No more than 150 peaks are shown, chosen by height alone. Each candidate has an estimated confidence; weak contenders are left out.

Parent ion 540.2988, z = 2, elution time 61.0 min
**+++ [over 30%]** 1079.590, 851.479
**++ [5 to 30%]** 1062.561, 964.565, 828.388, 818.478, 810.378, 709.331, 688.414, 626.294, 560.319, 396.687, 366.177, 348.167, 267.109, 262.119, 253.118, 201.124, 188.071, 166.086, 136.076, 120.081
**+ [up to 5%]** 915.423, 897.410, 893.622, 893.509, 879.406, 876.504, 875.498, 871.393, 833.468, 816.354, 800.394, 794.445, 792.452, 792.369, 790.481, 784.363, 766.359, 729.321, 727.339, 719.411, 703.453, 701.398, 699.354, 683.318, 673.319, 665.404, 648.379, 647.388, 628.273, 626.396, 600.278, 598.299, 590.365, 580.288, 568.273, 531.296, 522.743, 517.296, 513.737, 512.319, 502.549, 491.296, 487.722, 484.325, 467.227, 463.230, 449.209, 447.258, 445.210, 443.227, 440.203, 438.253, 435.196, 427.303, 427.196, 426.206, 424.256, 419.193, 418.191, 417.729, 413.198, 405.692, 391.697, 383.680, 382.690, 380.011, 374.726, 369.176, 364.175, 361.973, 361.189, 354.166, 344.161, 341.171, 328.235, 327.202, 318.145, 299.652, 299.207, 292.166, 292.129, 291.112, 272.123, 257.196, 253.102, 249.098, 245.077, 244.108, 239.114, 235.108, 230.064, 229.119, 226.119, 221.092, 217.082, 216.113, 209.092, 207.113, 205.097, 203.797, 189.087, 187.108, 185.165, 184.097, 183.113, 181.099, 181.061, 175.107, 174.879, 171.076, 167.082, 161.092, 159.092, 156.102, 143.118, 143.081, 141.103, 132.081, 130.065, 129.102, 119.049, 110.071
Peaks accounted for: 136.08 = immonium Y; 159.09 = immonium W; 201.12 = a2; 205.10 = y1; 229.12 = b2; 244.11 = y2-H2O; 262.12 = y2; 299.21 = internal KAV; 328.24 = internal KKA; 361.19 = y3; 417.73 = y7-NH3(2+); 427.30 = internal KKAV; 438.25 = b8(2+); 491.30 = internal YKKA; 531.30 = precursor-H2O(2+); 560.32 = y5; 688.41 = y6; 701.40 = b6-H2O; 719.41 = b6; 790.48 = a7; 818.48 = b7; 851.48 = y7; 875.50 = b8; 876.50 = b8 isotope; 964.57 = y8; 1079.59 = precursor
Candidate peptides: {"DIYKKAVGW": "high, 99%"}
Formula: C52H78N12O13
Precursor error: +1.8 ppm
Bonds covered: 7 of 8
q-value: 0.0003
Taxon: Homo sapiens
Neutral mass: 1078.583 Da
Order not fixed by the main ion series: K5-A6
Likely also present: HEVPYTTSF (2+, m/z 540.75): 166.09 = y1; 253.12 = y2; 267.11 = b2; 354.17 = y3; 366.18 = b3; 463.23 = b4; 626.29 = b5; 727.34 = b6; 828.39 = b7; 915.42 = b8

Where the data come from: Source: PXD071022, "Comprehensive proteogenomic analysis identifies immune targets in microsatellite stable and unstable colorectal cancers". The sample was obtained from Homo sapiens. The sample: material: primary tumor tissue (large intestine); clinical group: colorectal adenocarcinoma; extract: HLA class I peptides (W6/32 immunoprecipitation). Protease: none. Data were collected on Orbitrap Ascend.